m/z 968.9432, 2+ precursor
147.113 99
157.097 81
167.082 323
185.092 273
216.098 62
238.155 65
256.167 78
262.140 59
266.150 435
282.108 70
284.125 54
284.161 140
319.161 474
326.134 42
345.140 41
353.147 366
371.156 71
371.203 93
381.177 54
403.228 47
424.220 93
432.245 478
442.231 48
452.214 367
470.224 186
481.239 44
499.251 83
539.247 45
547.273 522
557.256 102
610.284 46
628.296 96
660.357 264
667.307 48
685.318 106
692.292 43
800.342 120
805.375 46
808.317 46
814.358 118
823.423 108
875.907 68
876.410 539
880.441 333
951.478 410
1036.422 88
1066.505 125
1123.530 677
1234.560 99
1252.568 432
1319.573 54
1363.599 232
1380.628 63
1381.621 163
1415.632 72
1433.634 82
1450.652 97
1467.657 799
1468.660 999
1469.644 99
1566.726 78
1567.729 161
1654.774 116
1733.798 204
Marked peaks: 147.11 is y1, 157.10 is int. PS-CO, 167.08 is int. PS-H2O, 185.09 is int. PS, 216.10 is int. SQ, 262.14 is y2, 266.15 is int. PSV-H2O, 284.13 is b3, 284.16 is int. PSV, 319.16 is y3, 345.14 is int. SQE, 353.15 is b4-H2O, 371.16 is b4, 432.25 is y4, 442.23 is a5, 452.21 is b5-H2O, 470.22 is b5, 499.25 is int. PSVSQ, 539.25 is b6-H2O, 547.27 is y5, 557.26 is b6, 628.30 is int. PSVSQE, 660.36 is y6, 667.31 is b7-H2O, 685.32 is b7, 814.36 is b8, 823.42 is y7, 875.91 is y17²⁺, 880.44 is y8, 951.48 is y9, 1066.51 is y10, 1123.53 is y11, 1234.56 is y12-H2O, 1252.57 is y12, 1363.60 is y13-NH3, 1380.63 is y13, 1467.66 is y14, 1468.66 is y14 iso1, 1566.73 is y15, 1733.80 is y17-NH3
What it could be:
- ADPSVSQEGDAGYIDIGDK - 0.99
PTMs: none
Elemental formula: C81H125N21O34
Calculated mass: 1935.8698 Da
Error: +1.1 ppm
Bond coverage: 17 of 18
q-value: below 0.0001
Protein match: Ubiquitin carboxyl-terminal hydrolase (SMACR_02561, A0A8S8ZF61)
Protein's organism: Sordaria macrospora
Measured neutral mass: 1935.872 Da
Residues whose order the peaks leave open: A1-D2

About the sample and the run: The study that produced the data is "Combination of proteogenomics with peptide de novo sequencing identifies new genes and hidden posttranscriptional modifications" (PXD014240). Taxonomy: Sordaria macrospora. The sample: strain: R19027 (wild type); genotype: wild type; genome: PRJNA391581; material: mycelium; time: 7 days; medium: BMM liquid medium; method: trypsin digestion, pH 8. The protein sample was treated with trypsin for digestion.